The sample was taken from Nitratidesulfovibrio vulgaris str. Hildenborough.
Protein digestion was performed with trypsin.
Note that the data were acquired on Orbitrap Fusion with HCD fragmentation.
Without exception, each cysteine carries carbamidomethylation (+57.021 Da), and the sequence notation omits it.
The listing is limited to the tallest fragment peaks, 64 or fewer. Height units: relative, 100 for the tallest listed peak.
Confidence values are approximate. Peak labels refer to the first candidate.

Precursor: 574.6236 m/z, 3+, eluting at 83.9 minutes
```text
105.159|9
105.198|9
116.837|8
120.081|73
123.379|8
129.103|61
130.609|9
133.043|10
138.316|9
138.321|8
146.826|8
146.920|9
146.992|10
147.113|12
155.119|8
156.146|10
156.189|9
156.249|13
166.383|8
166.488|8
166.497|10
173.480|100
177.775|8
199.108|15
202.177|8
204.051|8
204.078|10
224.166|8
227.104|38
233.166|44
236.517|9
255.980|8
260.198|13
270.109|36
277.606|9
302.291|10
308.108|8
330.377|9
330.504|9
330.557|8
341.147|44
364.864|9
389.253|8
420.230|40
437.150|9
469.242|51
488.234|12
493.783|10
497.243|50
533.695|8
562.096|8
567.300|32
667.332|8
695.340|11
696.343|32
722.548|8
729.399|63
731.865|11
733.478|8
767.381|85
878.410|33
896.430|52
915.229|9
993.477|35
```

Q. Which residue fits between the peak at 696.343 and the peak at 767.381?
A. Observed 71.038, residue mass 71.037, matched to alanine (A).

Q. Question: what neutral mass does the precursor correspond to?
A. 1720.849 Da, calculated as (m/z − 1.00728) × 3.

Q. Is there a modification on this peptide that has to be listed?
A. Negative.

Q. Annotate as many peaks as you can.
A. imm(F) 120.081, y1-H2O 129.103, imm(C(cam)) 133.043, y1 147.113, int PE-CO 199.108, int PE 227.104, a2 233.166, y2 260.198, int PGD 270.109, int FC 308.108, int PGDA 341.147, b3 389.253, y3 420.230, int EFC 437.150, b9-H2O 2+ 469.242, y8-H2O 2+ 488.234, y8 2+ 497.243, y4 567.300, y5 696.343, b7 729.399, y6 767.381, y7-H2O 878.410, y7 896.430, y8 993.477

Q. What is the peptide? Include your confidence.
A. FLKPGDAPEAEFCIK
Match confidence: 0.99
Other candidates: nothing close

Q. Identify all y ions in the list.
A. y1, y2, y3, y4, y5, y6, y7 and y8.

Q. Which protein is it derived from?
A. Desulfoferrodoxin (dfx, P20418), residues 92 to 106.

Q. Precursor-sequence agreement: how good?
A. The theoretical value, m/z 574.6238, yields a relative error of -0.3 ppm.